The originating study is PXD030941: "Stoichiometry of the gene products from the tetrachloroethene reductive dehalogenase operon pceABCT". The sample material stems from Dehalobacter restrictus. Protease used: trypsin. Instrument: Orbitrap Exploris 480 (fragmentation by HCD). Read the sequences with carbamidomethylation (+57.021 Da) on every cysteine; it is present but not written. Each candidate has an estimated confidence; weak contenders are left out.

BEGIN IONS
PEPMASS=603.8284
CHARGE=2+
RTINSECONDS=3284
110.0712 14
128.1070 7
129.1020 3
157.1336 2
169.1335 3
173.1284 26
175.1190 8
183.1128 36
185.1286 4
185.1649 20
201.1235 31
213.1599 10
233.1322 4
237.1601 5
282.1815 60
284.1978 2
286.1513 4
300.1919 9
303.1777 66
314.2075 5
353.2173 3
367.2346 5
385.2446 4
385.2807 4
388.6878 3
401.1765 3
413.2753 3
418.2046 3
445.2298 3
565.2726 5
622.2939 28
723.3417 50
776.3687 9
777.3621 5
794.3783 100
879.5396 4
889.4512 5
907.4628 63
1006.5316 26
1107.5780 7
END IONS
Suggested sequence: VTVIATGFDQR, 99%
Chemical formula: C53H87N15O17; Mass error: +1.5 ppm; Explained intensity: 92%; Bond coverage: 10 of 10; From protein: Cell division protein FtsZ (ftsZ, A0A857DJR7); Location: 308-318; Taxon: Dehalobacter restrictus; Precursor neutral mass: 1205.642 Da
Ion assignments:
m/z 175.1190: y1
m/z 303.1777: y2
m/z 418.2046: y3
m/z 565.2726: y4
m/z 622.2939: y5
m/z 723.3417: y6
m/z 794.3783: y7
m/z 907.4628: y8
m/z 1006.5316: y9
m/z 1107.5780: y10
m/z 201.1235: b2
m/z 300.1919: b3
m/z 413.2753: b4
m/z 286.1513: y2-NH3
m/z 401.1765: y3-NH3
m/z 776.3687: y7-H2O
m/z 388.6878: y7-H2O^2
m/z 889.4512: y8-H2O
m/z 445.2298: y8-H2O^2
m/z 183.1128: b2-H2O
m/z 282.1815: b3-H2O
m/z 173.1284: a2
m/z 385.2807: a4
m/z 157.1336: IA-CO internal
m/z 185.1286: IA internal
m/z 185.1649: VI-CO internal
m/z 213.1599: VI internal
m/z 284.1978: VIA internal
m/z 314.2075: TVI internal
m/z 385.2446: TVIA internal